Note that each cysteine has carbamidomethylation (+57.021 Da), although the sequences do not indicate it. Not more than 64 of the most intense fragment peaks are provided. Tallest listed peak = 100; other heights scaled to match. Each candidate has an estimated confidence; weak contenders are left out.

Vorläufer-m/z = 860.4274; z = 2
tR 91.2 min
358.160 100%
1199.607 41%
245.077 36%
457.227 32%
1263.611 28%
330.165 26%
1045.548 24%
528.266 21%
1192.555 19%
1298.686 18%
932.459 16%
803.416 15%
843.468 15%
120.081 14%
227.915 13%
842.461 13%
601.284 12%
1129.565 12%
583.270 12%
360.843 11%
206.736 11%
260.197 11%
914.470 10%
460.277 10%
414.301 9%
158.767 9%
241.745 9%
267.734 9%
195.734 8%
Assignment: (+27.99)-SELVAM(+15.99)LEEEELRK (confidence 0.85); or something unlisted (confidence 0.15)
Mods: formylation on the N-terminus and oxidation on M6
Error: +0.3 ppm
Explained intensity: 58%
Bond coverage: 7 of 13
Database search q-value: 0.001
Protein: ADP-ribosylation factor-like protein 1 (ARL1, P40616)
Protein's organism: Homo sapiens
Observed mass: 1718.840 Da
Residues whose order the peaks leave open: S1-E2, E9-K14
Assigned peaks: b2 at 245.077; a3 at 330.165; b3 at 358.160; b4 at 457.227; b5 at 528.266; y6 at 803.416; y7-H2O at 914.470; y7 at 932.459; y8 at 1045.548; y10 at 1263.611; y11-CH4SO at 1298.686

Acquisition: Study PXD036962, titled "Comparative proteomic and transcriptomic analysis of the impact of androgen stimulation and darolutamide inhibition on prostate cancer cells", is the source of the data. The sample material stems from Homo sapiens. Recorded for this sample: strain: VCaP; material: prostate cancer cell line. The proteins had been digested by trypsin. Instrument: Q Exactive Plus, HCD.